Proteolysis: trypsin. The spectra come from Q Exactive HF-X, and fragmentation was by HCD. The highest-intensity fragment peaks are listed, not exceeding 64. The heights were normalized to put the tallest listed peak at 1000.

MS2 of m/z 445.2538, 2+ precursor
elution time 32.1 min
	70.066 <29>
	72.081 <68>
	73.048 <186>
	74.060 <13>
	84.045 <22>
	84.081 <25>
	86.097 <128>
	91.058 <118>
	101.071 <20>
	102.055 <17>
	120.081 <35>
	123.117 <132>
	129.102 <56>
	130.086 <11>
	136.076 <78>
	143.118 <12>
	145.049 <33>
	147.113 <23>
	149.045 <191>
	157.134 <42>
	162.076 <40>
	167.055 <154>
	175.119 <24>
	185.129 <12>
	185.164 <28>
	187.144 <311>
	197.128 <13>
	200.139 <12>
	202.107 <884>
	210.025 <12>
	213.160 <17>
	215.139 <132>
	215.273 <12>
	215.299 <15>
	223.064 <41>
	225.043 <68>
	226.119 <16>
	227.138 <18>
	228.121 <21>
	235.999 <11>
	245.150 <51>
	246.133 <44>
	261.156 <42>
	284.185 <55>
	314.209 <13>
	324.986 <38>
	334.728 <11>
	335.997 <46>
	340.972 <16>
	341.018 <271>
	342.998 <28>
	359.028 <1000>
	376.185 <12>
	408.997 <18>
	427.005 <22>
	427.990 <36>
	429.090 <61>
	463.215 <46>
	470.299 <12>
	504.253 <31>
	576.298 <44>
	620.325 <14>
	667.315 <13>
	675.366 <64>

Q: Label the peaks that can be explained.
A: y1 = 147.113, y2 = 261.156, y3 = 376.185, y4 = 463.215, y5 = 576.298, y6 = 675.366, b2 = 215.139, b3 = 314.209, y1-H2O = 129.102, y1-NH3 = 130.086, b2-H2O = 197.128, a1 = 74.060, a2 = 187.144, immonium V = 72.081, immonium K-NH3 = 84.081, immonium L/I = 86.097

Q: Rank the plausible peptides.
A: {"TLVLSDNK": 0.99}